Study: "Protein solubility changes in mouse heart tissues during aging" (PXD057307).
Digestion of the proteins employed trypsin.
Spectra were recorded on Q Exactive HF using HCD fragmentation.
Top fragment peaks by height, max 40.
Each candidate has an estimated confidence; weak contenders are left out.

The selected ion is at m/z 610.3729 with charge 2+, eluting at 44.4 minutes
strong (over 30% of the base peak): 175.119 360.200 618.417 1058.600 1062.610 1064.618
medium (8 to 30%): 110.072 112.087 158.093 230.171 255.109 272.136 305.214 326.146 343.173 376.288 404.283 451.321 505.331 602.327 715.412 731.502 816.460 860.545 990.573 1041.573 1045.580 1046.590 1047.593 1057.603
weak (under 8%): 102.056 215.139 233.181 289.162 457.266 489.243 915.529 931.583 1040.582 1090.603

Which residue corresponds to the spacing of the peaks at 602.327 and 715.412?
The gap equals 113.085 and corresponds to leucine or isoleucine (L/I), which has a residue mass of 113.084.

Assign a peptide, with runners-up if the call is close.
[TMTpro]-VTLLEANR
ID confidence: very high

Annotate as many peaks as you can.
imm. E at 102.056 | imm. R-NH3 at 112.087 | y1-NH3 at 158.093 | y1 at 175.119 | TL internal at 215.139 | y2-NH3 at 272.136 | y2 at 289.162 | intact tag at 305.214 | y3-NH3 at 343.173 | y3 at 360.200 | a1 at 376.288 | b1 at 404.283 | TLLE internal at 457.266 | y4 at 489.243 | b2 at 505.331 | y5 at 602.327 | b3 at 618.417 | y6 at 715.412 | b4 at 731.502 | y7 at 816.460 | b5 at 860.545 | b6 at 931.583